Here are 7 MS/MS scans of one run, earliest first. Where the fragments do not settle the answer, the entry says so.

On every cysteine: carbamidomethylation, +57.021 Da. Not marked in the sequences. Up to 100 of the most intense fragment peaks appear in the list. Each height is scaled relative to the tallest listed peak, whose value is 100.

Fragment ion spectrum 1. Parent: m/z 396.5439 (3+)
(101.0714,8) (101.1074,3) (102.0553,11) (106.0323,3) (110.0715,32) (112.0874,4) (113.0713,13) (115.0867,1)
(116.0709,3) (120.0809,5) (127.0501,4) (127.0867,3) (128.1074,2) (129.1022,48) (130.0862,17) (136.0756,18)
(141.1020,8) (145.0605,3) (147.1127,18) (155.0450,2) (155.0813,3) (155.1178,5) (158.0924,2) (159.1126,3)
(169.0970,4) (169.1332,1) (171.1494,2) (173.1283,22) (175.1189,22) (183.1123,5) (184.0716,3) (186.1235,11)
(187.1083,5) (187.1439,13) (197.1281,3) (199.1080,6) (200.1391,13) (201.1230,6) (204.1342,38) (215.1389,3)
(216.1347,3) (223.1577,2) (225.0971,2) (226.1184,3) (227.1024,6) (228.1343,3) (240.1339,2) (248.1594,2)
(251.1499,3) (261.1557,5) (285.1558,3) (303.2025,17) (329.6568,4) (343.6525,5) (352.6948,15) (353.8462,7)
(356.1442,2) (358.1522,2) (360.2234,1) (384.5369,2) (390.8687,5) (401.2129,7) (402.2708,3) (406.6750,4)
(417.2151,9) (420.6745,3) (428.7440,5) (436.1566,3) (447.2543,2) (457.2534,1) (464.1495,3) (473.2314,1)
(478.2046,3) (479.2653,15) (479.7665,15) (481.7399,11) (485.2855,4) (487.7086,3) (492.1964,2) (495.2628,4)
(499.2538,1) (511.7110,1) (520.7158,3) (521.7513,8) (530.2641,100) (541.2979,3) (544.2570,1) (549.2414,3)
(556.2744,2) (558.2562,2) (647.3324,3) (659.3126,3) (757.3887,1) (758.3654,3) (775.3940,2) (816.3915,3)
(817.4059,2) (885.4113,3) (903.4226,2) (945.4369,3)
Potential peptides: no reliable match
Measured neutral mass: 1186.610 Da

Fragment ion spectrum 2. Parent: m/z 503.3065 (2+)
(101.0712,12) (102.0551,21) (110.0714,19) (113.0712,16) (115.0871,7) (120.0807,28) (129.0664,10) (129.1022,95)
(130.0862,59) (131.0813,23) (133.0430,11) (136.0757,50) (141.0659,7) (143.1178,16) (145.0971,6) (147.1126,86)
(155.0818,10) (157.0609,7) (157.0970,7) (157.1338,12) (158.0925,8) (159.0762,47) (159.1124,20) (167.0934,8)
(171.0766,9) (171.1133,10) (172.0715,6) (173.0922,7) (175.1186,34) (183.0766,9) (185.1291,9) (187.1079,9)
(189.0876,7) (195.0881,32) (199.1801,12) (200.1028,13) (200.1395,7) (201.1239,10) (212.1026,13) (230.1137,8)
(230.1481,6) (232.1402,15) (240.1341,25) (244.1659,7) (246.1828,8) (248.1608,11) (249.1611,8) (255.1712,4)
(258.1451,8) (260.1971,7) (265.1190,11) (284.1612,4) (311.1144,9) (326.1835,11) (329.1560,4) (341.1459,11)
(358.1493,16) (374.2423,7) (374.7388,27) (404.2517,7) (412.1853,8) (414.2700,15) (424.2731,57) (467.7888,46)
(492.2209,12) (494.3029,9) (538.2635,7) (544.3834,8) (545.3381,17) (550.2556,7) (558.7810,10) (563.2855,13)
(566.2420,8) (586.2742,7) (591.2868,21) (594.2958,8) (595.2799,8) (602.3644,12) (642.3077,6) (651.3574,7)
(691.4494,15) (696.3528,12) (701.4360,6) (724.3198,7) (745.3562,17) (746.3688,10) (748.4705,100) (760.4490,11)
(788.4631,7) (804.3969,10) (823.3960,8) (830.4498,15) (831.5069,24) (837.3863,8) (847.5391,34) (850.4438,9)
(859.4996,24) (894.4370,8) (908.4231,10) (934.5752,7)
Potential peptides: not identified
Measured neutral mass: 1004.598 Da

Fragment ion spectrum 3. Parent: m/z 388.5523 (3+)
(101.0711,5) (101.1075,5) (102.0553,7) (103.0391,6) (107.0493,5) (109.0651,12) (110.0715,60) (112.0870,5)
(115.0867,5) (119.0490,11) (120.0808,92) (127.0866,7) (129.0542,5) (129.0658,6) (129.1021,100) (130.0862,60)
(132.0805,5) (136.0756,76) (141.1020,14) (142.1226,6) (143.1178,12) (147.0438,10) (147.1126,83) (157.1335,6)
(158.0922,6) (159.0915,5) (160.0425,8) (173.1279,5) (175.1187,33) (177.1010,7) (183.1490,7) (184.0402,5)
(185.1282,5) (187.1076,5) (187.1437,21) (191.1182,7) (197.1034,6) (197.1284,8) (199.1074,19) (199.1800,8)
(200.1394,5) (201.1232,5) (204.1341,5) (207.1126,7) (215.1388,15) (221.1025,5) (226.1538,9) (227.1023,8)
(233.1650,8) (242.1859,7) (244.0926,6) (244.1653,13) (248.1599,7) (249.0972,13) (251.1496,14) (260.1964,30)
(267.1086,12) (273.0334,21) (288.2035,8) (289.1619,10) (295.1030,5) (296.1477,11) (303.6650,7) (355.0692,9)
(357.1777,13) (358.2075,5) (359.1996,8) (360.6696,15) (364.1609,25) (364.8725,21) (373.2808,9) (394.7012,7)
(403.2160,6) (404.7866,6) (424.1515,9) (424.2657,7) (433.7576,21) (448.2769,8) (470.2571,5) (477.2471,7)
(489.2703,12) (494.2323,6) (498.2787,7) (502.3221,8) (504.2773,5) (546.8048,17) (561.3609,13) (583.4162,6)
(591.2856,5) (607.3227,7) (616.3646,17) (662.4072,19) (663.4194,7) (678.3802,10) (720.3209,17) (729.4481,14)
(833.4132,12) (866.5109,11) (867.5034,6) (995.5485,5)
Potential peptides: unidentified
Measured neutral mass: 1162.635 Da

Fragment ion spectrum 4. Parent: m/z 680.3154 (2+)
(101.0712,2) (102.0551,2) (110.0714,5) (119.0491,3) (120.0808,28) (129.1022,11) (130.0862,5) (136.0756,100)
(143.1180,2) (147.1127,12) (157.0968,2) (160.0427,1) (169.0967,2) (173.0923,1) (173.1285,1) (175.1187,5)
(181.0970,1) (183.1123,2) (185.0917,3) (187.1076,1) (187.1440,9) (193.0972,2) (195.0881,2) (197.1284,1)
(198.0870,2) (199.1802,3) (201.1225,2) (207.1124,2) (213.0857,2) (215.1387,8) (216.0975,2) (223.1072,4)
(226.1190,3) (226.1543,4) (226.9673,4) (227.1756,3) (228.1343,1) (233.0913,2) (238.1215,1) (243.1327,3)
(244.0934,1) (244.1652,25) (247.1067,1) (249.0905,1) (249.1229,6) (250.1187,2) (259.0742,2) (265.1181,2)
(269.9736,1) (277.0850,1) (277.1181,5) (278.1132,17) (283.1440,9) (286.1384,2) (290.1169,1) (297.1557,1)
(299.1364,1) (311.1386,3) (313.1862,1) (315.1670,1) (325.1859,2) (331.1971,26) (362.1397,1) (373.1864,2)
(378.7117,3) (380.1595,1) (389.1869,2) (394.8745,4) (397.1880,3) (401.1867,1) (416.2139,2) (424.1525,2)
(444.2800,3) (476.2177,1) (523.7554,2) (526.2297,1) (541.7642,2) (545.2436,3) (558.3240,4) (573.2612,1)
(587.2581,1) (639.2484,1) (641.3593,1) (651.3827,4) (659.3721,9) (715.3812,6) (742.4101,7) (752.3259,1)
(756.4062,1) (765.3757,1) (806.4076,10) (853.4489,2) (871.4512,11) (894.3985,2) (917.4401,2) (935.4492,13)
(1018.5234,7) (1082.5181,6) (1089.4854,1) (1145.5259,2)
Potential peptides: no confident match
Measured neutral mass: 1358.616 Da

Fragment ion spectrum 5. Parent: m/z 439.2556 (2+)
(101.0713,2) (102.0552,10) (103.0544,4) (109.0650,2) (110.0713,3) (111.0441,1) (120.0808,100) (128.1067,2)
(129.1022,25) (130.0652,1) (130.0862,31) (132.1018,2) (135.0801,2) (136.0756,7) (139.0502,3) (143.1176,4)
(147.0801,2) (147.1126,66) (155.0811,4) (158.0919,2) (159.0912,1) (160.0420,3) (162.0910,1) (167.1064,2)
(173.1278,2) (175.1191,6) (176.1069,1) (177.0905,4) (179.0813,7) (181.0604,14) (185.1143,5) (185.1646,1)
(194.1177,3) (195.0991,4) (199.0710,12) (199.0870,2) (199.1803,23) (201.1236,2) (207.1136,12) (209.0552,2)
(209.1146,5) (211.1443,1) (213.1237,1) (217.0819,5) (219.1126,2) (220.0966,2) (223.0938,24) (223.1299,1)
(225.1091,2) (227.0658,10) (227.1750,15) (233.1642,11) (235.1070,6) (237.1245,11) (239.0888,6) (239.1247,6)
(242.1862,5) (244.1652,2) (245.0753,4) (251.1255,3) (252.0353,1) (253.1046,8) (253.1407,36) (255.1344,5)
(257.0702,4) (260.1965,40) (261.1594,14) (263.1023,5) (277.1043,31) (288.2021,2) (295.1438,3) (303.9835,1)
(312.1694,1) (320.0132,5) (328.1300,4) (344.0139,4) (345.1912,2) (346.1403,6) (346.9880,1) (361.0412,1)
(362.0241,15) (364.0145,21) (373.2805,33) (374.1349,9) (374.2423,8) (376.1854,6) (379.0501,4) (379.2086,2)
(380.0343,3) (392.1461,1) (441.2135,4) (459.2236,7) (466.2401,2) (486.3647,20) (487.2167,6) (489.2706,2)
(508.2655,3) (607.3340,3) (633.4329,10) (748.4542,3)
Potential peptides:
* EDFLLIK [95%]
Modified residues: none; Mass error: +1.1 ppm; Cleavages seen: 6 of 6; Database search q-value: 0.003; Measured neutral mass: 876.497 Da
Marked peaks: 120.0808 (immonium F); 147.1126 (y1); 260.1965 (y2); 373.2805 (y3); 130.0862 (y1-NH3); 129.1022 (y1-H2O); 199.1803 (int LL-CO); 486.3647 (y4); 227.1750 (int LL); 261.1594 (int FL); 233.1642 (int FL-CO); 633.4329 (y5); 227.0658 (b2-H2O); 102.0552 (a1); 374.1349 (b3-H2O); 374.2423 (int FLL); 235.1070 (int DF-CO); 487.2167 (b4-H2O); 376.1854 (int DFL); 263.1023 (int DF); 217.0819 (a2); 242.1862 (y2-H2O); 245.0753 (b2); 748.4542 (y6); 489.2706 (int DFLL); 392.1461 (b3)

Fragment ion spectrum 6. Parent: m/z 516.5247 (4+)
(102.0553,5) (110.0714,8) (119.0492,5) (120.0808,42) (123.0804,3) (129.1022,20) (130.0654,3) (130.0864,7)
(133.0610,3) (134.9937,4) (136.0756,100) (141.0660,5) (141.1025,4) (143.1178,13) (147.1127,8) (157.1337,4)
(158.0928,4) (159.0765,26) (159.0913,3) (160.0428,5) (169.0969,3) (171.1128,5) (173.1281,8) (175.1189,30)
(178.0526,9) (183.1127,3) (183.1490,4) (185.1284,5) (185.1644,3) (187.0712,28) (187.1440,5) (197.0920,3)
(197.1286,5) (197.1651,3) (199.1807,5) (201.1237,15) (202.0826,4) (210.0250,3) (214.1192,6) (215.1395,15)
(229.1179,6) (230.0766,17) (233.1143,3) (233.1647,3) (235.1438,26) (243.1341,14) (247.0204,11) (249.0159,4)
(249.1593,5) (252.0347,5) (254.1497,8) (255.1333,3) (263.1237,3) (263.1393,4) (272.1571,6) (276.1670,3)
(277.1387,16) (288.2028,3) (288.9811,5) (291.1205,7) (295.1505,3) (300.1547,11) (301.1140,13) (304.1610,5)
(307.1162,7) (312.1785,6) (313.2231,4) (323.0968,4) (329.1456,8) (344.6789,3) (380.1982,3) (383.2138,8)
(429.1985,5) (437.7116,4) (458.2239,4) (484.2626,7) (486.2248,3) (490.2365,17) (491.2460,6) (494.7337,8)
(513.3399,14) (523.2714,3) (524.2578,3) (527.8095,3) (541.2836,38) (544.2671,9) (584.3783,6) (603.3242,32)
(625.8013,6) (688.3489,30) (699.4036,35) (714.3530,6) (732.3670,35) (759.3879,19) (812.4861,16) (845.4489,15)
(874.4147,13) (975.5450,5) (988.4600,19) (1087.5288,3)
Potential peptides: unidentified
Measured neutral mass: 2062.070 Da

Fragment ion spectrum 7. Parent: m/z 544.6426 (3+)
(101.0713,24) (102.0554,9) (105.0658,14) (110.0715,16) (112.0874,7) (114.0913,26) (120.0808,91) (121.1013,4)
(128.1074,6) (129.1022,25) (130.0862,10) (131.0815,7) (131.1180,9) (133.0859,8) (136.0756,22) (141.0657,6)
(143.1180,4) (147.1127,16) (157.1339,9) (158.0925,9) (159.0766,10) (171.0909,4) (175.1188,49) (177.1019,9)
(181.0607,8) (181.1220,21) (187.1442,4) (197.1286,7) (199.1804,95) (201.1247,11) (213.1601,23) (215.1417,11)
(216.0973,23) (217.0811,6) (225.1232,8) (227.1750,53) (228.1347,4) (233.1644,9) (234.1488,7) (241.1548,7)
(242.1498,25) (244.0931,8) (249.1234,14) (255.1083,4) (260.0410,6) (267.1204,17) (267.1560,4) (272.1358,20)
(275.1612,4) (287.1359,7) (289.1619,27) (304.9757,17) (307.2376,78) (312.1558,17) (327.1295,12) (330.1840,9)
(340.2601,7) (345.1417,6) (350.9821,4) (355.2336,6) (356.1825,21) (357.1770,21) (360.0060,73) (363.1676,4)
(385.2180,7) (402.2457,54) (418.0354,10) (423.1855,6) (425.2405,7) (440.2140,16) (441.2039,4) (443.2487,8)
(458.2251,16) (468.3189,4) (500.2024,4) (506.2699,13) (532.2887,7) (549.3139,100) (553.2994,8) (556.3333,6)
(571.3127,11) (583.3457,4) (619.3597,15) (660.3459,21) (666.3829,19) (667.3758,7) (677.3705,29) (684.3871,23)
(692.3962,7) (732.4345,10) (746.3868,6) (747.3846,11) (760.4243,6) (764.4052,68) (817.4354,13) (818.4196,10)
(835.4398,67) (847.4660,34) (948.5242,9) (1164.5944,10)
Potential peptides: no peptide assigned
Measured neutral mass: 1630.906 Da

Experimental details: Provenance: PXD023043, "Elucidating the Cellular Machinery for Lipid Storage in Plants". In terms of species, the sample is from Nicotiana benthamiana. Recorded for this sample: material: leaf GFP affinity capture eluate; extract: GFP-Trap pull-down, in-gel trypsin digest. Enzyme used for proteolysis: trypsin. The experiment used Q Exactive as its mass spectrometer.